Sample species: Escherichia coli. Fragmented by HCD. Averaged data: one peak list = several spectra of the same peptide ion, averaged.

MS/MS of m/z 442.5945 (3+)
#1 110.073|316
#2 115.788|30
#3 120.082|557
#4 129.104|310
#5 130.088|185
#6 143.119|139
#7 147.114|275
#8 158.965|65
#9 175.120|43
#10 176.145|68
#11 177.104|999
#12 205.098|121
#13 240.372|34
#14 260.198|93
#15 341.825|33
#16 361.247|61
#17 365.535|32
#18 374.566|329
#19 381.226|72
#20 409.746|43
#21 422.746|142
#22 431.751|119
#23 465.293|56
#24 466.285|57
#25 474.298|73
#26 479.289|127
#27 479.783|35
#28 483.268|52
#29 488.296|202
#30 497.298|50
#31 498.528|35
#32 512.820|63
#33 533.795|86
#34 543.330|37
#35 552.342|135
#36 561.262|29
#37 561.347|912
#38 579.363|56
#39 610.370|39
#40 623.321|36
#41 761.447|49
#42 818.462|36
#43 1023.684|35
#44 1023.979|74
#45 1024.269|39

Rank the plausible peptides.
GFPKRELHTIK
Est. probability: 99%

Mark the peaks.
| m/z | ion |
|---|---|
| 110.073 | immonium H |
| 120.082 | immonium F |
| 129.104 | y1-H2O+ |
| 130.088 | y1-NH3+ |
| 147.114 | y1+ |
| 177.104 | a2+ |
| 205.098 | b2+ |
| 260.198 | y2+ |
| 361.247 | y3+ |
| 374.566 | y9+++ |
| 483.268 | b8++ |
| 512.820 | y8++ |
| 533.795 | b9++ |
| 552.342 | y9-H2O++ |
| 561.347 | y9++ |
| 761.447 | internal PKRELH |